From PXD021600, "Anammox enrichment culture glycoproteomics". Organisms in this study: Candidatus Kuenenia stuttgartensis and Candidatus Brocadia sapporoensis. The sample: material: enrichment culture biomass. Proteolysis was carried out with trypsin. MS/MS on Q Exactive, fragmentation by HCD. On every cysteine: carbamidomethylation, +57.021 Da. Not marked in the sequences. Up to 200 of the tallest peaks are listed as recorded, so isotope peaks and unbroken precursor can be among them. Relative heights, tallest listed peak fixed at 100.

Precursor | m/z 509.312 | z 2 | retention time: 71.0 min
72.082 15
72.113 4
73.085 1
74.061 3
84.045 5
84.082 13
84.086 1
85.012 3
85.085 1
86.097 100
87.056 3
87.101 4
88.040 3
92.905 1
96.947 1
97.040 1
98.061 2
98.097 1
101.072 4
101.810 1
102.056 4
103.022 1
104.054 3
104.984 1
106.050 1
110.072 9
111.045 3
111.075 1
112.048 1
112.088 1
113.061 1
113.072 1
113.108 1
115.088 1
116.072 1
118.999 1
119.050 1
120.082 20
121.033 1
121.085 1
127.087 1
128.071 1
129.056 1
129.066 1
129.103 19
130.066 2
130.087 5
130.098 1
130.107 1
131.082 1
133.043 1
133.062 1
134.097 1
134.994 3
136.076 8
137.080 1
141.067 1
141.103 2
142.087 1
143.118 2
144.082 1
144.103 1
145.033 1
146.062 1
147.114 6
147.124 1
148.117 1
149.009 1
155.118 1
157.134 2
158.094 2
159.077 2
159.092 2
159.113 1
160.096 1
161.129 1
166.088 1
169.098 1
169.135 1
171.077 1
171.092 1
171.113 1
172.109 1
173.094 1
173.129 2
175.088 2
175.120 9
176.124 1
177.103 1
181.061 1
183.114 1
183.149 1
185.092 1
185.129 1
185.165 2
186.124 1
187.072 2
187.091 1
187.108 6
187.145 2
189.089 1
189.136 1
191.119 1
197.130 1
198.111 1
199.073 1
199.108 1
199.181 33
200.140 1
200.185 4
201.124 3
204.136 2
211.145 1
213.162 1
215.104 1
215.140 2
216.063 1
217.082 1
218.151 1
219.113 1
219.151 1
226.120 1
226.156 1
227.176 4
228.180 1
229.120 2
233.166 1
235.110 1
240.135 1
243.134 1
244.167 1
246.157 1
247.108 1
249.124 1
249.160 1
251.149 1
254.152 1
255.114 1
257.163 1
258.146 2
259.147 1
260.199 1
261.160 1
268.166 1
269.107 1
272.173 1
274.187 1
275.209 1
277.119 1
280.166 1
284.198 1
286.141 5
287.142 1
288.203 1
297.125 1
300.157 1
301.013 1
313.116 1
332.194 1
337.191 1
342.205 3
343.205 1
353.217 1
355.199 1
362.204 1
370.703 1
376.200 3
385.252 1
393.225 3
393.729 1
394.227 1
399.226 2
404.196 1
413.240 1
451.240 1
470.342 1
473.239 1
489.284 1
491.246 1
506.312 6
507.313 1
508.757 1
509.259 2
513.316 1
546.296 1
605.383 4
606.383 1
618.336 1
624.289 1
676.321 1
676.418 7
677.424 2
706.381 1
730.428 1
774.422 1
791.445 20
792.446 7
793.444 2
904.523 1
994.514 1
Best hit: LIDAVIFAR, confident
Calculated monoisotopic mass: 1016.6019 Da
Explained intensity: 58%
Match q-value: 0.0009
Protein match: Putative membrane protein (KsCSTR_02660, Q1PY56)
Organism: Kuenenia stuttgartiensis
Measured neutral mass: 1016.609 Da
Peak assignments:
175.120,y1
246.157,y2
393.225,y3
506.312,y4
605.383,y5
676.418,y6
791.445,y7
904.523,y8
227.176,b2
342.205,b3
413.240,b4
158.094,y1-NH3
376.200,y3-NH3
489.284,y4-NH3
774.422,y7-NH3
199.181,a2
143.118,int AV-CO
159.077,int DA-CO
171.113,int AV
185.165,int VI-CO
187.072,int DA
191.119,int FA-CO
201.124,int ID-CO
213.162,int VI
219.113,int FA
229.120,int ID
233.166,int IF-CO
261.160,int IF
284.198,int AVI
286.141,int DAV
300.157,int IDA
399.226,int IDAV
72.082,immonium V
86.097,immonium L/I
88.040,immonium D
112.088,immonium R-NH3
120.082,immonium F
73.085,immonium V isotope
87.101,immonium L/I isotope
121.085,immonium F isotope
176.124,y1 isotope
200.185,a2 isotope
228.180,b2 isotope
287.142,int DAV isotope
394.227,y3 isotope
507.313,y4 isotope
606.383,y5 isotope
677.424,y6 isotope
792.446,y7 isotope
793.444,y7 2nd isotope